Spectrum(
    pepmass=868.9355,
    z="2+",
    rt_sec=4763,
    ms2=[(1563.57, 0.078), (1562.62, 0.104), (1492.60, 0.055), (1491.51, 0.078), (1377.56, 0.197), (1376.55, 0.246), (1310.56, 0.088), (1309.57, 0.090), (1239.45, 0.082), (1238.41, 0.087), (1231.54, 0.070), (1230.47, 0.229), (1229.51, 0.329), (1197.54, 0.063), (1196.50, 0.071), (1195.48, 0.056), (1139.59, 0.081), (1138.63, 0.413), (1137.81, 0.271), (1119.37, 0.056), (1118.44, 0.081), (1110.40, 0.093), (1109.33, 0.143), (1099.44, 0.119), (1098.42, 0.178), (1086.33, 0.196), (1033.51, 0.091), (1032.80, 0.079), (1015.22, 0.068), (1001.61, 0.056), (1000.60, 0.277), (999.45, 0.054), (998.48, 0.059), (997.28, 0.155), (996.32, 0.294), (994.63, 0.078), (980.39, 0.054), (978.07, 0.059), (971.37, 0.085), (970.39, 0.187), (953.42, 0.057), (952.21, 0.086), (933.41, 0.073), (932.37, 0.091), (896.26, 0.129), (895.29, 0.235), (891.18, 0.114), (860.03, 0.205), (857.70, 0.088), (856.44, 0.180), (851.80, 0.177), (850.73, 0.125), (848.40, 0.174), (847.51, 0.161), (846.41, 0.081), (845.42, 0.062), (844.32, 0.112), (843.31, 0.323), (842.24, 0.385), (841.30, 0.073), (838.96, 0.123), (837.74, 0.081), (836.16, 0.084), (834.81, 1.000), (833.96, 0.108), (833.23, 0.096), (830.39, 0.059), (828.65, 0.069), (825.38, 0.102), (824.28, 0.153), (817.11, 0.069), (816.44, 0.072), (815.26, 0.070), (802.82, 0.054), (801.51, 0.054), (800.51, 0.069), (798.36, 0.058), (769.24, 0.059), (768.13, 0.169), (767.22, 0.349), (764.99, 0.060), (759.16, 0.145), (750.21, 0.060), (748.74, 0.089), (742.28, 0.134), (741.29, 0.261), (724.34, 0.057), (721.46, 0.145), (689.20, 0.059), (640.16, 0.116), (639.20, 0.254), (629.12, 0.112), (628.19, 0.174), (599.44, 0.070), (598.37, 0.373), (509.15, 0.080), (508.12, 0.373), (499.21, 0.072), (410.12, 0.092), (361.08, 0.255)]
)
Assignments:
- y3 +DAR, 361.08
- y4 +F, 508.12
- y5 +M, 639.20
- y6 +Q, 767.22
- y7 +Q, 895.29
- y8 +T, 996.32
- y9 +L, 1109.33
- y10 +E, 1238.41
- y11 +A, 1309.57
- b5, 499.21
- b6 +E, 628.19
- b7 +L, 741.29
- b8 +T, 842.24
- b9 +Q, 970.39
- b10 +Q, 1098.42
- b11 +M, 1229.51
- b12 +F, 1376.55
- b13 +D, 1491.51
- b14 +A, 1562.62
- y6-NH3, 750.21
- b4-H2O, 410.12
- b8-H2O, 824.28
- prec-H2O++, 860.03
- y4 isotope, 509.15
- y5 isotope, 640.16
- b7 isotope, 742.28
- y6 isotope, 768.13
- b8-H2O isotope, 825.38
- y7 isotope, 896.26
- b9 isotope, 971.37
- y8 isotope, 997.28
- b10 isotope, 1099.44
- y9 isotope, 1110.40
- b11 isotope, 1230.47
- y10 isotope, 1239.45
- y11 isotope, 1310.56
- b12 isotope, 1377.56
- b13 isotope, 1492.60
- b14 isotope, 1563.57
Call: [Carbamidomethyl]-ALSVAELTQQMFDAR
Confidence in the match: 75%

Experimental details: Peptides were produced with trypsin as the protease. The spectra were recorded with CID fragmentation. Low-resolution MS/MS; allow 0.5 m/z on fragment masses.